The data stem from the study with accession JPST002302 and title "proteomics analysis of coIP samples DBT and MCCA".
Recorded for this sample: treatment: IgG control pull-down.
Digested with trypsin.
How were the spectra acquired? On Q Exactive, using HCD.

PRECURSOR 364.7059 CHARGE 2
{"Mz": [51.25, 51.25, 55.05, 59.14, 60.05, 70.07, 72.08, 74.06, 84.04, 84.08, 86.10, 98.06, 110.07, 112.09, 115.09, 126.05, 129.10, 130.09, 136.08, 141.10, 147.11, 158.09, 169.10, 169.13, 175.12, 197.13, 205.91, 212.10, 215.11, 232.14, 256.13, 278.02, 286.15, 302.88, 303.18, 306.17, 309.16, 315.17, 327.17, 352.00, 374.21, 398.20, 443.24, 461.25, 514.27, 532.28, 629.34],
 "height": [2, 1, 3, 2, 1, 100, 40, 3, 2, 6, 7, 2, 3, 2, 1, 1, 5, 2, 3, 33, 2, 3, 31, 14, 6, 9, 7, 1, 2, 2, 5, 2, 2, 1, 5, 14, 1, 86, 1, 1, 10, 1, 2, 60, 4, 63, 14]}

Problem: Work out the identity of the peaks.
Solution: 175.12: y1; 232.14: y2; 303.18: y3; 374.21: y4; 461.25: y5; 532.28: y6; 629.34: y7; 315.17: y7++; 197.13: b2; 158.09: y1-NH3; 215.11: y2-NH3; 286.15: y3-NH3; 443.24: y5-H2O; 514.27: y6-H2O; 306.17: y7-H2O++; 169.13: a2; 141.10: internal PA-CO; 169.10: internal PA; 256.13: internal PAS; 327.17: internal PASA; 398.20: internal PASAA; 60.05: imm S; 70.07: imm P; 72.08: imm V; 112.09: imm R-NH3

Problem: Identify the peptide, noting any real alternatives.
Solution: VPASAAGR
Confidence in the match: 0.99

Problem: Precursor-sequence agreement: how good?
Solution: Taking 364.7061 as the calculated m/z, the error equals -0.6 ppm.

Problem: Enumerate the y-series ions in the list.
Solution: y1, y2, y3, y4, y5, y6 and y7.

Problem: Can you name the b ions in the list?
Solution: b2.